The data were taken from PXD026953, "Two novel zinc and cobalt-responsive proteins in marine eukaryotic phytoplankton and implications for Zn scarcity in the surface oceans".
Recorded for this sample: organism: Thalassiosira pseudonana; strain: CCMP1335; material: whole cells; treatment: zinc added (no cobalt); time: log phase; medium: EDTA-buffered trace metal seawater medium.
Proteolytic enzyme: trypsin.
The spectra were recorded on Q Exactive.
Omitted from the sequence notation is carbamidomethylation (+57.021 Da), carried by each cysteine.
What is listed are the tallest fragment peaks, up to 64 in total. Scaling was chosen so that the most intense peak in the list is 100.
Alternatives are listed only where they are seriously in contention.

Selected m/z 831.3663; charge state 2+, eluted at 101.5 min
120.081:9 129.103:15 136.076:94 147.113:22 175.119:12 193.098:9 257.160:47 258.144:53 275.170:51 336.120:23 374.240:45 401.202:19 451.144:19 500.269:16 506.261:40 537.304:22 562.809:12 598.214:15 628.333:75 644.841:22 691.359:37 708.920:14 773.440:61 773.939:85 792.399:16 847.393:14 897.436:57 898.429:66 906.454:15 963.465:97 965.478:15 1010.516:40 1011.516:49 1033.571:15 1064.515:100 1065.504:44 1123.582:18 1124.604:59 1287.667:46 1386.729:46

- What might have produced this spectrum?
  YGDDFTGNTGSLCVR (prob. 0.99)

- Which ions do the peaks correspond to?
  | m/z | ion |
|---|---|
| 1064.515 | y10 |
| 963.465 | y9 |
| 136.076 | imm(Y) |
| 258.144 | int GSL |
| 257.160 | y2-NH3 |
| 691.359 | y6 |
| 336.120 | b3 |
| 451.144 | b4 |
| 792.399 | y7 |
| 906.454 | y8 |
| 598.214 | b5 |
| 175.119 | y1 |
| 193.098 | a2 |
| 120.081 | imm(F) |

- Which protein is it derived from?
  ferredoxin--NADP(+) reductase (THAPSDRAFT_4914, B8C0N7, Thalassiosira pseudonana), residues 144 to 158.

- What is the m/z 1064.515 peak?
  m/z 1064.515 corresponds to y10, i.e. the last 10 residues (TGNTGSLCVR), charge 1+.

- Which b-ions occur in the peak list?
  b3, b4 and b5.